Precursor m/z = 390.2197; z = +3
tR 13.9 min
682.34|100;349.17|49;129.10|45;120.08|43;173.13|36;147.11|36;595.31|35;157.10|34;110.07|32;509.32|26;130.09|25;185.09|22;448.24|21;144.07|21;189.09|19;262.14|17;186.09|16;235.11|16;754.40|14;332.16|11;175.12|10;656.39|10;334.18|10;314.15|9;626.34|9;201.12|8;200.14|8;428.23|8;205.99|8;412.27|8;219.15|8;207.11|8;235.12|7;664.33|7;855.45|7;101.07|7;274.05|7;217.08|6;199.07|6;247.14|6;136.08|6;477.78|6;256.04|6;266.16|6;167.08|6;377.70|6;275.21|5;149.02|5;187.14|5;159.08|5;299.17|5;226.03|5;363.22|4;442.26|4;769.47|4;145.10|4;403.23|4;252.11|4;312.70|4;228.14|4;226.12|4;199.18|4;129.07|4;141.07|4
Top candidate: TVLTGASGH[Carbamidomethyl]LR (unlikely, 35%)
Neutral mass: 1167.637 Da
Fragment matches: H immonium = 110.07, a2 = 173.13, y1 = 175.12, b2 = 201.12, y7++ = 377.70, y8++ = 428.23, y5 = 626.34, y7 = 754.40, y8 = 855.45

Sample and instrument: Organism of origin: Mus musculus. Aged female mice were fed a high-fat diet with angiotensin II infusion to model HFpEF, then treated with semaglutide, vehicle or pair feeding, and compared with chow controls. Left ventricle and plasma proteomes were measured. Conditions of this sample: material: blood plasma. Enzyme used for proteolysis: trypsin. These are HCD spectra.